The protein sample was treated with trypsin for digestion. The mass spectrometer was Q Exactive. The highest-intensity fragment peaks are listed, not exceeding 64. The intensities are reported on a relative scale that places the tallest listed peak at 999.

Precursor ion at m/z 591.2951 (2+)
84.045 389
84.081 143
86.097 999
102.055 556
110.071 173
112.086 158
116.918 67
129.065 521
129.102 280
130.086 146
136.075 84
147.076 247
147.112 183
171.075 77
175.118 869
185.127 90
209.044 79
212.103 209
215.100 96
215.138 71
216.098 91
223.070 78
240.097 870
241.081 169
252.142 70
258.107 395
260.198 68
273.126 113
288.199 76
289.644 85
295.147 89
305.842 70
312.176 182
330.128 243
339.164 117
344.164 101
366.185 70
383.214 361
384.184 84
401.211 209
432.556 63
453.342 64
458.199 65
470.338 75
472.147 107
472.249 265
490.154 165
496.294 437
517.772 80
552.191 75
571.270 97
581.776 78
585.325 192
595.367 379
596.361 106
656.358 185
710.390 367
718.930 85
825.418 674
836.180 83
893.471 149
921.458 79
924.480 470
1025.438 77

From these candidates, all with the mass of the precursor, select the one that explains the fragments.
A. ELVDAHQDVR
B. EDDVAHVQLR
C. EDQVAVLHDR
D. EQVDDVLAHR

It is D, EQVDDVLAHR. Matched b and y ions stand at 1 for A, 2 for B, 2 for C and 9 for D.

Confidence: 99%
Fragment ions: imm. E-H2O 84.045, imm. L/I 86.097, a1 102.055, imm. H 110.071, imm. R-NH3 112.086, y1 175.118, int LA 185.127, int VD 215.100, b2-H2O 240.097, b2-NH3 241.081, b2 258.107, y2-NH3 295.147, y2 312.176, int VDD 330.128, b3-H2O 339.164, y3-NH3 366.185, y3 383.214, y4 496.294, y9-H2O++ 517.772, y5 595.367, y6 710.390, y7 825.418, y8 924.480